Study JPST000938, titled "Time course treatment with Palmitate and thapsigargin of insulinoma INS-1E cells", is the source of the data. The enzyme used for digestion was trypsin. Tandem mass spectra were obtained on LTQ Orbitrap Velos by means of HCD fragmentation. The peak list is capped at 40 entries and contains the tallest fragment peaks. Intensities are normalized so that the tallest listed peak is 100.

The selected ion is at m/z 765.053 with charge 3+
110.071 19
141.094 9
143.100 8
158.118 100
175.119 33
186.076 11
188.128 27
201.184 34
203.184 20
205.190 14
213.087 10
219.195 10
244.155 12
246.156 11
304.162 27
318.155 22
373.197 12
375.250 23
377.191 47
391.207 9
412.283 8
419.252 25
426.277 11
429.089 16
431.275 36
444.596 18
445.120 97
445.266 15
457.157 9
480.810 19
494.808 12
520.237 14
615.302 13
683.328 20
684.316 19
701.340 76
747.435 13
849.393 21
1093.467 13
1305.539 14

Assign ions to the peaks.
175.119 [y1 +R]; 304.162 [y2 +E]; 520.237 [y4 +SE]; 849.393 [y7 +TVE]; 1093.467 [y9 +ED]; 1305.539 [y11 +PD]; 419.252 [b1 +(+304.21)-N]; 426.277 [b2^2 +K(+304.21)]; 494.808 [b3^2 +H]; 457.157 [internal PDED]; 110.071 [immonium H]

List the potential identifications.
1. (+304.21)-NK(+304.21)HPDEDTVESEER: 99%

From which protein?
Protein phosphatase 4, regulatory subunit 2 (Ppp4r2, D4A8H5, Rattus norvegicus), residues 230 to 243.

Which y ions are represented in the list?
y1, y2, y4, y7, y9 and y11.

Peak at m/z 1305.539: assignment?
m/z 1305.539: y11, the last 11 residues (PDEDTVESEER), charge 1+.

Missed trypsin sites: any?
1, located after K2.